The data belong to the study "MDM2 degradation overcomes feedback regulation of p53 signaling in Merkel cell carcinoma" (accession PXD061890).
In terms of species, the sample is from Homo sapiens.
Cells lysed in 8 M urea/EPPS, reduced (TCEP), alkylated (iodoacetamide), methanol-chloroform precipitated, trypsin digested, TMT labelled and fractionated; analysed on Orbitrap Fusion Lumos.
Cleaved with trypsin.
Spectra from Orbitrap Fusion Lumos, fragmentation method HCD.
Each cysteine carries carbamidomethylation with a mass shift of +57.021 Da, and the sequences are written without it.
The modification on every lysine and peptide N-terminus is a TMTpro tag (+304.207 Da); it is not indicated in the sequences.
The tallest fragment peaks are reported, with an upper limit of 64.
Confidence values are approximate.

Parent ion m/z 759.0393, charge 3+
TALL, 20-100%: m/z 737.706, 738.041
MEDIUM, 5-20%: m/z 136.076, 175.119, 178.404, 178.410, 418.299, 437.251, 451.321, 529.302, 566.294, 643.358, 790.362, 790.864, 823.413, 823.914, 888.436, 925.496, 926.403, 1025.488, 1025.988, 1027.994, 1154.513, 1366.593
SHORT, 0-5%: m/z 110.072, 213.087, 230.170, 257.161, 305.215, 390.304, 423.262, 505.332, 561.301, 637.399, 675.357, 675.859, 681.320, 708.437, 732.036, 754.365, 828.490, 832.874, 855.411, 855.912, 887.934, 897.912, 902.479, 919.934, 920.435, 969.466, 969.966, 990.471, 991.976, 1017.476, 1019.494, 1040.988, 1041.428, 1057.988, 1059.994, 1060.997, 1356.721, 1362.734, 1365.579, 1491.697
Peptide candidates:
  ISTM(+15.99)RPDIDNMDEYVR	0.99
PTMs: oxidation on M4; Molecular formula: C89[13C]7H156N24[15N]2O33S2; Calculated mass: 2274.0945 Da; Error: +0.7 ppm; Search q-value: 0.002; Organism: Homo sapiens; Measured neutral mass: 2274.096 Da; Peptide ends: one end was not made by the enzyme; Order taken from the database: T3-R5, P6-D7, N10-M11, Y14-V15
What each peak is:
y1 +R	175.119
y3 +YV	437.251
y4 +E	566.294
y5 +D	681.320
y7 +NM	926.403
y8 +D	1041.428
y9 +I	1154.513
y11 +PD	1366.593
b1 +I	418.299
b2 +S	505.332
b7++	561.301
b9++ +ID	675.357
b12++ +NMD	855.411
b13++ +E	919.934
y2-NH3	257.161
a1	390.304
precursor-CH4SO+++	737.706
Imm-Y	136.076
tag ion	305.215
b12++ isotope	855.912
b13++ isotope	920.435